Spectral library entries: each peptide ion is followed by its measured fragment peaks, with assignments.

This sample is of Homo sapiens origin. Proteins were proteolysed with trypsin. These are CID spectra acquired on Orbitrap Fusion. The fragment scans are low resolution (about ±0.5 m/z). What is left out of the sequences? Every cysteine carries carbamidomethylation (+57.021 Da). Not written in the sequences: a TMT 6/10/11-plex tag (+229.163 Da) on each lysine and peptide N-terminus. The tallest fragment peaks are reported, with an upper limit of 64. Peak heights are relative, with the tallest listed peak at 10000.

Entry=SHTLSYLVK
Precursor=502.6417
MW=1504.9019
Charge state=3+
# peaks
	230.25 <327>
	257.20 <319>
	269.29 <435>
	281.11 <1305>
	311.94 <354>
	320.78 <561>
	325.82 <721>
	334.82 <2107> = b4^2
	364.71 <1483>
	369.33 <2646> = b5-H2O^2
	375.21 <317>
	376.30 <7217> = y1 or y4^2
	377.34 <716>
	378.25 <2119> = b5^2
	387.18 <326>
	396.29 <911>
	415.01 <645>
	420.93 <682>
	421.91 <629>
	429.00 <576>
	436.66 <2045>
	441.47 <385>
	445.80 <1348>
	450.89 <10000> = b6-H2O^2
	456.92 <1229>
	458.14 <551>
	459.88 <4617> = b6^2
	463.47 <344>
	467.16 <427>
	473.36 <435>
	474.20 <740>
	475.35 <8271> = y2
	476.33 <1843>
	477.31 <469>
	478.25 <464>
	479.06 <334>
	481.08 <1144>
	482.28 <437>
	484.87 <1517>
	486.39 <634>
	487.76 <2194>
	490.88 <2322>
	492.46 <373>
	493.66 <2832>
	494.81 <411>
	496.35 <2761>
	507.29 <428>
	513.40 <395>
	515.67 <337>
	516.55 <6514> = b7^2
	537.32 <321>
	544.99 <353>
	552.05 <710>
	556.90 <674>
	565.99 <4783> = b8^2
	588.39 <2690> = y3
	589.46 <532> = y3 iso1
	612.26 <427>
	645.61 <315>
	664.31 <337>
	668.22 <475> = b4
	743.25 <321>
	751.26 <941> = y4
	838.29 <1146> = y5
Confidence in the match: 99%

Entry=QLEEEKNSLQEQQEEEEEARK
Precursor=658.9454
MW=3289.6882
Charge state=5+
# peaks
	258.17 <484>
	406.41 <551>
	431.62 <722>
	454.05 <575>
	459.82 <521>
	467.30 <6206>
	473.29 <4763>
	495.81 <1367> = y6^2
	496.71 <1769>
	499.10 <838>
	502.49 <1085> = y10^3
	505.01 <3784>
	510.99 <939>
	516.06 <1580>
	539.82 <803>
	545.74 <923>
	547.72 <1333>
	553.70 <489>
	560.71 <3521>
	572.54 <660>
	576.35 <1335>
	582.45 <2285>
	588.34 <3757> = y12^3
	590.87 <1527>
	596.73 <5317>
	600.31 <827> = b3
	608.69 <3127> = b6^2
	616.31 <1122>
	625.25 <9062>
	627.57 <587>
	633.21 <1125>
	638.01 <949>
	639.36 <739>
	645.17 <908>
	648.75 <1761>
	650.63 <1053>
	665.25 <606>
	665.99 <816>
	676.00 <619>
	680.40 <2247>
	682.13 <3147>
	689.18 <6636>
	700.42 <3853>
	709.37 <4456> = b8^2
	719.27 <546>
	725.15 <2354>
	744.70 <2344>
	753.22 <4536> = y10^2
	756.34 <751>
	757.25 <776>
	765.95 <10000>
	800.12 <1268>
	801.58 <541>
	808.38 <651> = y11-H2O^2
	809.26 <696>
	817.92 <7368>
	820.80 <552>
	829.76 <6304> = b10^2
	863.96 <1122>
	873.22 <2620>
	881.90 <7593> = y12^2
	894.42 <2432> = b11^2
	957.97 <1033> = b12^2
	959.04 <547>
Confidence in the match: 99%

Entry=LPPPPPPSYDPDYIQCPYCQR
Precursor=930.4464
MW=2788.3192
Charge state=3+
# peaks
	343.27 <2957> = b1
	376.15 <1071>
	463.51 <1348>
	560.42 <923>
	626.28 <922> = y4
	646.11 <1339> = b10^2
	723.18 <8140> = y5
	724.21 <1772> = y5 iso1
	741.02 <1644>
	750.36 <7603> = y11^2
	751.78 <2069> = b12^2
	808.22 <967> = y12^2
	814.30 <864>
	817.28 <1580>
	818.95 <1139>
	819.78 <757>
	833.42 <6431> = b13^2
	841.25 <1133>
	859.27 <936>
	862.50 <750>
	868.62 <768>
	873.55 <876>
	876.76 <5000>
	877.97 <1676>
	878.81 <947>
	880.22 <906>
	881.21 <768>
	883.17 <10000> = y6
	884.26 <1642> = y6 iso1
	885.00 <1160>
	886.26 <1660>
	888.79 <818>
	889.86 <5718> = b14^2
	894.25 <1055>
	895.16 <1584>
	897.12 <1313>
	898.73 <9849>
	902.06 <1243>
	907.78 <909>
	908.78 <1295>
	910.65 <759>
	912.15 <3420>
	912.92 <1898>
	914.16 <996>
	918.61 <1135>
	921.84 <1151>
	948.31 <773>
	983.44 <1688>
	994.04 <789> = y7-NH3
	1011.05 <4458> = y7
	1012.08 <2634> = y7 iso1
	1033.91 <8901> = b16^2
	1034.90 <939>
	1067.35 <1085>
	1068.43 <950>
	1124.12 <2166> = y8
	1129.29 <1561>
	1175.27 <1433> = y19^2 or b9
	1176.43 <1299>
	1224.16 <862> = y20^2
	1290.43 <6104> = b10
	1291.52 <3579> = b10 iso1
	1499.71 <2183>
	1500.66 <817>
Confidence in the match: 99%